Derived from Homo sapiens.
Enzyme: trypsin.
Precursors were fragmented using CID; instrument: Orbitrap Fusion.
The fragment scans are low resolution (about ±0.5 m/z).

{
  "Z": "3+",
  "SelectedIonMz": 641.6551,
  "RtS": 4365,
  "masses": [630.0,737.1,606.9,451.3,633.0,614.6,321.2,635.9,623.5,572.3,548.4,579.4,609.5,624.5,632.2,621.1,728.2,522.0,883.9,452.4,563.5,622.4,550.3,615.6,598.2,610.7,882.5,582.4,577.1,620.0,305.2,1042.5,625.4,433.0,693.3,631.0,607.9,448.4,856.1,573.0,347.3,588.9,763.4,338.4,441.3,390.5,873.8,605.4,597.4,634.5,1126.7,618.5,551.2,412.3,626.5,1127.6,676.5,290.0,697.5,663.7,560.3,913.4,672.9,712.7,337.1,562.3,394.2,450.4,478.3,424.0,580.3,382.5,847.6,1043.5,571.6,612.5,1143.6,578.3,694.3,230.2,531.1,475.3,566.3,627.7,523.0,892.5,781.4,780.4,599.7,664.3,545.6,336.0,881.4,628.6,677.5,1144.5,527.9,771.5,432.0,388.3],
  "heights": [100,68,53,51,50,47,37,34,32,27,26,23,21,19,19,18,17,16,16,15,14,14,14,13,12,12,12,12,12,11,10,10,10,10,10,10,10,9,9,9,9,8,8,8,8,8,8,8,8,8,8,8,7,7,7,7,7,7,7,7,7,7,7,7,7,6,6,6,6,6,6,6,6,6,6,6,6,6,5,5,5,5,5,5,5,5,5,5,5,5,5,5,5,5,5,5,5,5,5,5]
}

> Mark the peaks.
y1 +K(tmtpro) 451.3
y2 +Q 579.4
y3 +N 693.3
y3(2+) 347.3
y4 +S 780.4
y5 +T 881.4
y5(2+) 441.3
b2 +(tmtpro)-TC(cam) 566.3
b3 +M 697.5
b5 +SE 913.4
b6 +E 1042.5
b6(2+) 522.0
b7 +T 1143.6
b7(2+) 572.3
b10(2+) +SNQ 737.1
y4-NH3 763.4
b2-H2O 548.4
b5-H2O(2+) 448.4
b7-H2O(2+) 563.5
b8-H2O(2+) 606.9
precursor-H2O(3+) 635.9
y1 isotope 452.4
y2 isotope 580.3
y3 isotope 694.3
b6 isotope 1043.5
b7 isotope 1144.5

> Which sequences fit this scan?
(tmtpro)-TC(cam)MSEETSNQK(tmtpro)
Assignment confidence: 99%

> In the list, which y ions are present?
y1, y2, y3, y4 and y5.